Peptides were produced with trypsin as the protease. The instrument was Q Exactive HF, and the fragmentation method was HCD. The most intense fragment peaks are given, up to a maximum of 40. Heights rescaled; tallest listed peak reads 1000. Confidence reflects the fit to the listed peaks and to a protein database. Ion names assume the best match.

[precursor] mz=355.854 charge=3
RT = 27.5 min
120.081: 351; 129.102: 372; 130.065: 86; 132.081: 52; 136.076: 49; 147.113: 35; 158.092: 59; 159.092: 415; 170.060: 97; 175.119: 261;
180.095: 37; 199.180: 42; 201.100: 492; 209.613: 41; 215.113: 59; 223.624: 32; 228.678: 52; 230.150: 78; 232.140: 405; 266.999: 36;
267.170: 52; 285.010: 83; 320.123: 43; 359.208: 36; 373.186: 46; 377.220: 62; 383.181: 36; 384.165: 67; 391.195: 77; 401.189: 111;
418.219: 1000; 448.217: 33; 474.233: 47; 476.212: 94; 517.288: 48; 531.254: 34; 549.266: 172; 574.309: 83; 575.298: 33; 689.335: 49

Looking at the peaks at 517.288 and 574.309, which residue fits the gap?
A residue mass of 57.021, that of glycine (G), matches the observed gap of 57.021.

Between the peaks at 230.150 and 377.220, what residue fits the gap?
gap=147.070; residue=phenylalanine (F); residue mass=147.068

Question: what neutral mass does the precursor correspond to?
1064.540 Da, which is the difference m/z − 1.00728 multiplied by 3.

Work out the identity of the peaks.
120.081	immonium F
158.092	y1-17
159.092	immonium W
175.119	y1
201.100	y3-17^2+
209.613	y3^2+
215.113	y2-17
230.150	b2
232.140	y2
320.123	internal-FN(deam)G
359.208	b3-18
377.220	b3
391.195	internal-KFN(deam)
401.189	y3-17
418.219	y3
448.217	internal-KFN(deam)G
474.233	b4-18
517.288	y4
531.254	b5-18
549.266	b5
574.309	y5
689.335	y6

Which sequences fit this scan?
TKFN(deam)GVWGR - 98%

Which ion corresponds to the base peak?
Assignment for m/z 418.219: y3, i.e. the last 3 residues (WGR), charge 1+.